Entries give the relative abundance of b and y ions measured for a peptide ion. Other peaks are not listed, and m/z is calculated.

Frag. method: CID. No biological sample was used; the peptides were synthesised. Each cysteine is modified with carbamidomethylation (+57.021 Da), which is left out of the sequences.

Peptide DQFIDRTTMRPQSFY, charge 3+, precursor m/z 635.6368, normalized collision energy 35
182.0812 2 [y1]; 244.0928 3 [b2]; 329.1496 4 [y2]; 391.1612 2 [b3]; 399.2007 1 [y6++]; 416.1816 1 [y3]; 438.7141 1 [b7++]; 464.7209 1 [y7++]; 489.2380 2 [b8++]; 504.2453 1 [b4];
515.2448 1 [y8++]; 544.2402 1 [y4]; 554.7582 2 [b9++]; 565.7686 3 [y9++]; 641.2930 2 [y5]; 643.8192 1 [y10++]; 681.3351 1 [b11++]; 701.3326 4 [y11++]; 745.3644 8 [b12++]; 757.8746 9 [y12++];
775.3734 1 [b6]; 788.8805 20 [b13++]; 797.3940 2 [y6]; 831.4089 32 [y13++]; 862.4147 100 [b14++]; 876.4210 1 [b7]; 895.4382 1 [y14++]; 928.4346 2 [y7]; 977.4687 1 [b8]; 1029.4822 1 [y8];
1108.5092 1 [b9]; 1130.5299 1 [y9]

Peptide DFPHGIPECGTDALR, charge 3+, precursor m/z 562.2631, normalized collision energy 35
175.1190 2 [y1]; 180.1237 1 [y3++]; 249.1108 1 [b4++]; 263.1026 4 [b2]; 288.1610 2 [y5++]; 288.2030 2 [y2]; 316.6718 1 [y6++]; 334.1635 1 [b6++]; 359.2401 6 [y3]; 360.1554 2 [b3];
382.6899 5 [b7++]; 396.6871 14 [y7++]; 447.2112 16 [b8++]; 461.2084 1 [y8++]; 474.2671 12 [y4]; 497.2143 3 [b4]; 509.7347 100 [y9++]; 527.2266 45 [b9++]; 555.7373 6 [b10++]; 566.2768 1 [y10++];
575.3148 9 [y5]; 594.7875 1 [y11++]; 606.2611 10 [b11++]; 632.3362 30 [y6]; 663.7746 4 [b12++]; 667.3198 65 [b6]; 711.8433 31 [y13++]; 755.8352 5 [b14++]; 764.3726 1 [b7]; 792.3669 15 [y7];
893.4152 16 [b8]; 921.4095 1 [y8]; 1018.4622 1 [y9]; 1053.4458 2 [b9]; 1110.4673 1 [b10]; 1131.5463 1 [y10]; 1188.5677 1 [y11]

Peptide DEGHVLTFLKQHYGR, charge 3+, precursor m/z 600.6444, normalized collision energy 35
175.1190 2 [y1]; 198.1055 1 [y3++]; 220.0822 1 [b4++]; 232.1404 4 [y2]; 245.0768 6 [b2]; 266.6350 4 [y4++]; 302.0983 1 [b3]; 326.1585 1 [b6++]; 330.6642 3 [y5++]; 394.7117 6 [y6++];
395.2037 24 [y3]; 439.1572 22 [b4]; 450.2165 1 [b8++]; 451.2538 10 [y7++]; 506.7585 2 [b9++]; 524.7880 12 [y8++]; 532.2626 43 [y4]; 538.2256 23 [b5]; 570.8060 2 [b10++]; 575.3118 30 [y9++];
631.8538 85 [y10++]; 634.8353 7 [b11++]; 651.3097 10 [b6]; 660.3212 54 [y5]; 681.3881 100 [y11++]; 703.3647 4 [b12++]; 749.9175 21 [y12++]; 752.3574 7 [b7]; 778.4282 67 [y13++]; 784.8964 4 [b13++];
788.4162 17 [y6]; 813.4072 6 [b14++]; 842.9495 1 [y14++]; 899.4258 9 [b8]; 901.5002 7 [y7]; 1012.5098 15 [b9]; 1048.5687 2 [y8]; 1140.6047 3 [b10]; 1149.6163 2 [y9]; 1262.7004 1 [y10];
1268.6633 1 [b11]; 1361.7688 1 [y11]